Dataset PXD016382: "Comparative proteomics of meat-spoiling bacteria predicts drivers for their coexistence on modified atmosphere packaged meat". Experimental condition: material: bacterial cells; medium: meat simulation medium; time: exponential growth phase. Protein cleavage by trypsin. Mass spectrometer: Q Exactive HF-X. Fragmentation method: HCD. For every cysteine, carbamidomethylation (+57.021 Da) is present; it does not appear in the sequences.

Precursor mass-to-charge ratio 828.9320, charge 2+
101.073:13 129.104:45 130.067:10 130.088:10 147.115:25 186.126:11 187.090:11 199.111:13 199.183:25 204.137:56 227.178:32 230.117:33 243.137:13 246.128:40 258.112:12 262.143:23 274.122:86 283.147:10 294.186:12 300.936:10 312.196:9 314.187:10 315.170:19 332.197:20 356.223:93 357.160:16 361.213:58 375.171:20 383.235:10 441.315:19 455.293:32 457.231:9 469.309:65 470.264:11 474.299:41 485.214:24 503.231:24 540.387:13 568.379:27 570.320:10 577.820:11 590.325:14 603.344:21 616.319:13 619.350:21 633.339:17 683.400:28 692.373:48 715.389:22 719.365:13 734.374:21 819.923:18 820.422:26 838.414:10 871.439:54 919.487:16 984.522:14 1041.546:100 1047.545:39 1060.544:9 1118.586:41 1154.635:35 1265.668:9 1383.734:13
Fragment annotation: 147.115 -> y_1 +K; 204.137 -> y_2 +G; 332.197 -> y_3 +Q; 619.350 -> y_6 +SSL; 734.374 -> y_7 +D; 871.439 -> y_8 +H; 984.522 -> y_9 +I; 1041.546 -> y_10 +G; 1154.635 -> y_11 +I; 577.820 -> y_11 2+; 1383.734 -> y_13 +TQ; 692.373 -> y_13 2+; 274.122 -> b_2 +SW; 375.171 -> b_3 +T; 503.231 -> b_4 +Q; 616.319 -> b_5 +I; 129.104 -> y_1-H2O; 130.088 -> y_1-NH3; 186.126 -> y_2-H2O; 314.187 -> y_3-H2O; 315.170 -> y_3-NH3; 1265.668 -> y_12-NH3; 633.339 -> y_12-NH3 2+; 357.160 -> b_3-H2O; 246.128 -> a_2; 819.923 -> prec-H2O 2+; 820.422 -> prec-NH3 2+; 230.117 -> internal-TQ; 101.073 -> imm. Q
Matches:
- SWTQIGIHDSSLQGK [high, 99%]
Chemical formula: C72H113N21O24; Intensity explained: 51%; Observed mass: 1655.849 Da